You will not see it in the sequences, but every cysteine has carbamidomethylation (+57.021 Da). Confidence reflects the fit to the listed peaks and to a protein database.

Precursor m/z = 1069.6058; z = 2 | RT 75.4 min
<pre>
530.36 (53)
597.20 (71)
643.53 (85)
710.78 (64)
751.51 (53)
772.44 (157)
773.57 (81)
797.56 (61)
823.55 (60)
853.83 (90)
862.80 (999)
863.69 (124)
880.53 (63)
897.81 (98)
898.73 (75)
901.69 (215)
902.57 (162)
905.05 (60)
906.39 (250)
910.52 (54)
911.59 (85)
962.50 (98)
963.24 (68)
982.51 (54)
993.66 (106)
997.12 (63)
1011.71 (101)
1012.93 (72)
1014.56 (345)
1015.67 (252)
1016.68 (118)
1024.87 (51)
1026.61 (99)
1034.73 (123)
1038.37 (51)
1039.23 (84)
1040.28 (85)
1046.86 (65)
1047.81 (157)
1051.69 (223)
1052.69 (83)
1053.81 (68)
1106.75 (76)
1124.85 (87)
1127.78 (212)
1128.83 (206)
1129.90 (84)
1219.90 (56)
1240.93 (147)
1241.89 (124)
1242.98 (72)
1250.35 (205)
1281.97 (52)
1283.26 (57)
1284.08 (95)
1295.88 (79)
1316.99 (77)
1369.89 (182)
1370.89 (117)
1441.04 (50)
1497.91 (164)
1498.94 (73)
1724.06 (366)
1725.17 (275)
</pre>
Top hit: ITLSPEGAQ[Deamidated]LLLEEIQAALK
Chance of being right: 98%
Also possible: n/a
Chemical formula: C96H164N22O32 | Monoisotopic mass: 2137.1882 Da | Precursor mass error: +4.1 ppm | Bond coverage: 13 of 19 | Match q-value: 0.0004 | Taxon: Bacillus subtilis | Observed mass: 2137.197 Da | Order taken from the database: I1-T2, P5-E6, Q16-K20
Explained peaks:
<pre>
530.36 (53) y5
597.20 (71) none
643.53 (85) y6
710.78 (64) none
751.51 (53) b8-H2O
772.44 (157) y7
773.57 (81) y7 isotope
797.56 (61) none
823.55 (60) none
853.83 (90) none
862.80 (999) y16++
863.69 (124) none
880.53 (63) b9-H2O
897.81 (98) none
898.73 (75) none
901.69 (215) y8
902.57 (162) none
905.05 (60) none
906.39 (250) y17++
910.52 (54) none
911.59 (85) none
962.50 (98) y18++
963.24 (68) none
982.51 (54) none
993.66 (106) b10-H2O
997.12 (63) none
1011.71 (101) b10
1012.93 (72) none
1014.56 (345) y9
1015.67 (252) y9 isotope
1016.68 (118) none
1024.87 (51) none
1026.61 (99) none
1034.73 (123) none
1038.37 (51) none
1039.23 (84) none
1040.28 (85) none
1046.86 (65) none
1047.81 (157) none
1051.69 (223) none
1052.69 (83) none
1053.81 (68) none
1106.75 (76) b11-H2O
1124.85 (87) b11
1127.78 (212) y10
1128.83 (206) none
1129.90 (84) none
1219.90 (56) b12-H2O
1240.93 (147) y11
1241.89 (124) y11 isotope
1242.98 (72) none
1250.35 (205) none
1281.97 (52) none
1283.26 (57) none
1284.08 (95) none
1295.88 (79) none
1316.99 (77) none
1369.89 (182) y12
1370.89 (117) y12 isotope
1441.04 (50) y13
1497.91 (164) y14
1498.94 (73) y14 isotope
1724.06 (366) y16
1725.17 (275) y16 isotope
</pre>

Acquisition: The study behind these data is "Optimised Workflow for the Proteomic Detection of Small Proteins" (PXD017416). Sample organism: Bacillus subtilis subsp. subtilis str. 168. Experimental condition: strain: 168 trp+; material: cells (intracellular proteins); extract: Lys-C digest; method: LTQ Orbitrap Elite, CID. Fragmentation = CID. Fragment tolerance: 0.5 m/z.